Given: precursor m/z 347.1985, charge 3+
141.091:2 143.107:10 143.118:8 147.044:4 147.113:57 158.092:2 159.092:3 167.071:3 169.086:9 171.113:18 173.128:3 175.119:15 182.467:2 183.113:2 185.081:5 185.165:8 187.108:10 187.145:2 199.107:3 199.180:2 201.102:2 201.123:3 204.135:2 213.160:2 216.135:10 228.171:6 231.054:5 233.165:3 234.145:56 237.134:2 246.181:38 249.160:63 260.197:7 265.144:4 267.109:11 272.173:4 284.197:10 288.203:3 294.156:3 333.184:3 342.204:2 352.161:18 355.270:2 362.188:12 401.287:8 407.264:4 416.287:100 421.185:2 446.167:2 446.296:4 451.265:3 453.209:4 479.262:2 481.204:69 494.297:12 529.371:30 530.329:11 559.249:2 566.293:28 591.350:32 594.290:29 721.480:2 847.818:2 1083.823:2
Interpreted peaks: 147.113 y_1 | 187.108 a_2 | 216.135 y_2-H2O | 234.145 y_2 | 342.204 ELV internal | 352.161 b_3 | 446.296 y_4 | 453.209 a_4 | 479.262 VHEL internal | 481.204 b_4 | 566.293 a_5 | 594.290 b_5
Possible peptides: {"DVHELVLSK": 0.95}
Modified residues: none
Elemental formula: C46H78N12O15
Precursor error: +2.6 ppm
Explained intensity: 37%
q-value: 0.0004
Source protein: Structural maintenance of chromosomes flexible hinge domain-containing protein 1 (Smchd1, Q6P5D8)
Residues: 261-269
Taxon: Mus musculus
Neutral mass: 1038.574 Da

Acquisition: In terms of species, the sample is from Mus musculus. The sample: material: RNA pull-down eluate from differentiated neuronal cell lysate; extract: desthiobiotinylated RNA affinity purification. Cleavage enzyme: trypsin. Which instrument? Q Exactive HF. Where isotope peaks gave a fragment's charge, it was converted to its singly charged m/z.